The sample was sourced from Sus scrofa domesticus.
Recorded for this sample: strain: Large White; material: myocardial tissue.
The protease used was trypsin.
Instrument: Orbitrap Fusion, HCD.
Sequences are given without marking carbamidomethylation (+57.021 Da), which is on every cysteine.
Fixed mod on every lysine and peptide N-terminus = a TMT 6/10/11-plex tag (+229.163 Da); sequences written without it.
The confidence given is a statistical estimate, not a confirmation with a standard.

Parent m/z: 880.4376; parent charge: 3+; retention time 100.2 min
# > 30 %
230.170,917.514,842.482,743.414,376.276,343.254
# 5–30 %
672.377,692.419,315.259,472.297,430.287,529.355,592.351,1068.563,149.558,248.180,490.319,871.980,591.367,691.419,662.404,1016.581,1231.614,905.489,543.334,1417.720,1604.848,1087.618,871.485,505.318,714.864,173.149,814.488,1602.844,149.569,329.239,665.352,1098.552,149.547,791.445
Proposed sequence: VLNDRDEEVELCSSVECK 60%
Measured neutral mass: 2638.291 Da
Fragment assignments: 230.17 -> whole tag, 376.28 -> y1, 714.86 -> b10++, 329.24 -> b1, 665.35 -> y3
Likely co-fragmented peptide: ISVYYNEATGGK, charge 2, m/z 880.48; its peaks: 430.29 -> b2, 490.32 -> y3, 529.36 -> b3, 591.37 -> y4, 662.40 -> y5, 692.42 -> b4, 791.45 -> y6, 905.49 -> y7, 1231.61 -> y9, 1417.72 -> y11